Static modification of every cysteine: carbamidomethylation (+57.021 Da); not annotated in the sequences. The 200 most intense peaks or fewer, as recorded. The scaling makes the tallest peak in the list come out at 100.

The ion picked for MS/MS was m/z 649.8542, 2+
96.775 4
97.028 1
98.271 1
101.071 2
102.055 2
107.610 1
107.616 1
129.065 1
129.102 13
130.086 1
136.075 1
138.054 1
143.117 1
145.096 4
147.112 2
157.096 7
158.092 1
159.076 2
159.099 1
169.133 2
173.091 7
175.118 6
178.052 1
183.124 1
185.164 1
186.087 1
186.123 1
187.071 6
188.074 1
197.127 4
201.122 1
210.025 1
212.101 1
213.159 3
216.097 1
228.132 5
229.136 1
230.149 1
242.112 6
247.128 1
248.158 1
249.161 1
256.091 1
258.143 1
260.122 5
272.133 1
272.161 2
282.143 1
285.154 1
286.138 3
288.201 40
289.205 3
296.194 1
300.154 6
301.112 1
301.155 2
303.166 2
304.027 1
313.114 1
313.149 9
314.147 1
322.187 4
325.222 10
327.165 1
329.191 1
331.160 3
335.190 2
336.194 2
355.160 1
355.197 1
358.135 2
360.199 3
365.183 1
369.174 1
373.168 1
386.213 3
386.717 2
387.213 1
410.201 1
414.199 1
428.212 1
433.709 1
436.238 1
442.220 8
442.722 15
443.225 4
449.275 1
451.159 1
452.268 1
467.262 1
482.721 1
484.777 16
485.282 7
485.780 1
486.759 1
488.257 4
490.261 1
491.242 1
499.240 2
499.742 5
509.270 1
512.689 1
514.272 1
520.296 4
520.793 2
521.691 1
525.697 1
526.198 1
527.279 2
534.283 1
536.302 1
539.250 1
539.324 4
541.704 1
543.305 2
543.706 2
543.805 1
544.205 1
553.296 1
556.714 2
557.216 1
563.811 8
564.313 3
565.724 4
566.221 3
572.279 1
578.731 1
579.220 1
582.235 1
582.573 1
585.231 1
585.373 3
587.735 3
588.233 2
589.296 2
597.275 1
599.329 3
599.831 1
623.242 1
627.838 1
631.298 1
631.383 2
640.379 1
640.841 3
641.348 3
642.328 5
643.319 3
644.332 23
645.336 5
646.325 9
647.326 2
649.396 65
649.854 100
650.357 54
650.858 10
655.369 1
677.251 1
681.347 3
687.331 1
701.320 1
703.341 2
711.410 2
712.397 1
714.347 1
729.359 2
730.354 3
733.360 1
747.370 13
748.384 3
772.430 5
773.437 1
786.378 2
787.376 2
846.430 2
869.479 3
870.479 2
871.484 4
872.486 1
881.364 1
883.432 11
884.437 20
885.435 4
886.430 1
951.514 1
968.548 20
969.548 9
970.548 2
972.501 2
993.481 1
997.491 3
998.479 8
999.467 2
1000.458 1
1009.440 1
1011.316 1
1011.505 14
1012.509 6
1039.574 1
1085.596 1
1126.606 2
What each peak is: {"175.12": "y1 +R", "288.20": "y2 +L", "490.26": "y4 +SD", "644.33": "y6 +PG", "772.43": "y7 +K", "968.55": "y9 +PV", "484.78": "y9²⁺", "1039.57": "y10 +A", "520.30": "y10²⁺", "1126.61": "y11 +S", "563.81": "y11²⁺", "599.33": "y12²⁺ +A", "173.09": "b2 +TA", "260.12": "b3 +S", "331.16": "b4 +A", "428.21": "b5 +P", "527.28": "b6 +V", "655.37": "b7 +K", "1011.51": "b11", "158.09": "y1-NH3", "951.51": "y9-NH3", "242.11": "b3-H2O", "313.15": "b4-H2O", "410.20": "b5-H2O", "509.27": "b6-H2O", "145.10": "a2", "303.17": "a4", "640.84": "p-H2O²⁺", "649.85": "p²⁺", "159.08": "int. AS", "169.13": "int. PV-CO", "197.13": "int. PV", "325.22": "int. PVK", "327.17": "int. ASAP", "355.20": "int. SAPV", "373.17": "int. GSDL", "289.21": "y2 isotope", "485.28": "y9²⁺ isotope", "485.78": "y9²⁺ 2nd isotope", "520.79": "y10²⁺ isotope", "564.31": "y11²⁺ isotope", "599.83": "y12²⁺ isotope", "641.35": "p-H2O²⁺ isotope", "645.34": "y6 isotope", "650.36": "p²⁺ isotope", "650.86": "p²⁺ 2nd isotope", "773.44": "y7 isotope", "969.55": "y9 isotope", "970.55": "y9 2nd isotope", "1012.51": "b11 isotope"}
Likeliest peptide: TASAPVKPGSDLR
Probability: 99%
PTMs: none; Formula: C55H95N17O19; Theoretical neutral mass: 1297.6990 Da; Mass error: -4.0 ppm; Cleavages seen: 10 of 12; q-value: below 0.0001; Observed mass: 1297.694 Da
Likely co-fragmented peptide: DAINPGSQQGPGR, 2+, precursor 648.82. Ions: b2 187.07, b3 300.15, y3 329.19, y4 386.21, y5 514.27, y6 642.33, y7 729.36, y8 786.38, y9 883.43

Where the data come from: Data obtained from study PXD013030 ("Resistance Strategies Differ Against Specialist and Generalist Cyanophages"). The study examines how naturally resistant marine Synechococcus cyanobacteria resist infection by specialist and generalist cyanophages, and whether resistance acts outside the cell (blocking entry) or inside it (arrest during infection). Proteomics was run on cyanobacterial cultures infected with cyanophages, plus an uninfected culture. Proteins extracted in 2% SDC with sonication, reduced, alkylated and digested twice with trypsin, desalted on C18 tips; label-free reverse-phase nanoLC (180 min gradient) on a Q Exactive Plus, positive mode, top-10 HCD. Protease used: trypsin. MS2 fragmentation method: HCD.